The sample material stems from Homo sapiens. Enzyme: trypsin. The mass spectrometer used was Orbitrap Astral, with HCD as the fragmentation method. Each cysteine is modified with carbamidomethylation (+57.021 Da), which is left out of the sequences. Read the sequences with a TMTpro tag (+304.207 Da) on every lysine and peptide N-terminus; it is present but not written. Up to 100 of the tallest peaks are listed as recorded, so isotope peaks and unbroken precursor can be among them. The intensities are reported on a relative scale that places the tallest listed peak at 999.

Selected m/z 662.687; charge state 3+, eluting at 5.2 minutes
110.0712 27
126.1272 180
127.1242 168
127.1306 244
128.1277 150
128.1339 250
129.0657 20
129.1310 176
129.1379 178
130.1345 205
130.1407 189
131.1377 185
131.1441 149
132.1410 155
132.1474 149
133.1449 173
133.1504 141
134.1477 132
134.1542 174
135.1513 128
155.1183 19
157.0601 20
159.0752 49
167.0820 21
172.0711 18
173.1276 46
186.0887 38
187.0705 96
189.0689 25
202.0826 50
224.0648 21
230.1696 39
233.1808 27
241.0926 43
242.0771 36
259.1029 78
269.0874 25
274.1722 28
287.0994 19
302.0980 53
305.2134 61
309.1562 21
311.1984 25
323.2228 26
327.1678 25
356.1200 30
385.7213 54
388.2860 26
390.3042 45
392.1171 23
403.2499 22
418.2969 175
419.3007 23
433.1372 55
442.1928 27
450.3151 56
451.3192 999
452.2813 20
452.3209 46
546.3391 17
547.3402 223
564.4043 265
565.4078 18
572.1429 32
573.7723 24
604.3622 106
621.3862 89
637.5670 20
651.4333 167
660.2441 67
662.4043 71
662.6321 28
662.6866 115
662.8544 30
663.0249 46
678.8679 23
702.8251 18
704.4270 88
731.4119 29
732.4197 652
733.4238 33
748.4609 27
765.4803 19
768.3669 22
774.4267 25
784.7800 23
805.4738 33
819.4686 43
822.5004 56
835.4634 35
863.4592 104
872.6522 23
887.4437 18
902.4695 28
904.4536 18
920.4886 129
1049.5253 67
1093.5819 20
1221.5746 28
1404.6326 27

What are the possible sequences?
LEGQMGEDGNSIK (confidence 0.99)

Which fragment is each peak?
y1 = 451.3192, b4 = 732.4197, y2 = 564.4043, reporter ion = 128.1339, reporter ion = 127.1306, b2 = 547.3402, reporter ion = 130.1345, reporter ion = 130.1407, reporter ion = 131.1377, reporter ion = 126.1272, reporter ion = 129.1379, reporter ion = 129.1310, b1 = 418.2969, reporter ion = 134.1542, reporter ion = 133.1449, reporter ion = 127.1242, y3 = 651.4333, reporter ion = 132.1410, reporter ion = 128.1277, reporter ion = 131.1441, reporter ion = 132.1474, reporter ion = 133.1504, reporter ion = 134.1477, b6 = 920.4886, reporter ion = 135.1513, parent(3+) = 662.6866, b3 = 604.3622, b5 = 863.4592, int. EG = 187.0705, a4 = 704.4270, int. GNS = 259.1029, b7 = 1049.5253, tag ion = 305.2134, y5 = 822.5004, int. MGED = 433.1372, int. GED = 302.0980, int. NS = 202.0826, int. EG-28 = 159.0752, y1 13C = 452.3209, parent(3+) 13C = 663.0249, a1 = 390.3042, int. GNS-18 = 241.0926, int. GQ = 186.0887, a5 = 835.4634, b4 13C = 733.4238, y5-17 = 805.4738, b9 = 1221.5746, b6-18 = 902.4695, b11-18 = 1404.6326, int. MG = 189.0689, b1 13C = 419.3007, int. DGN = 287.0994, y4 = 765.4803, y2 13C = 565.4078, int. GN = 172.0711

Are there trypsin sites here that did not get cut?
None were missed.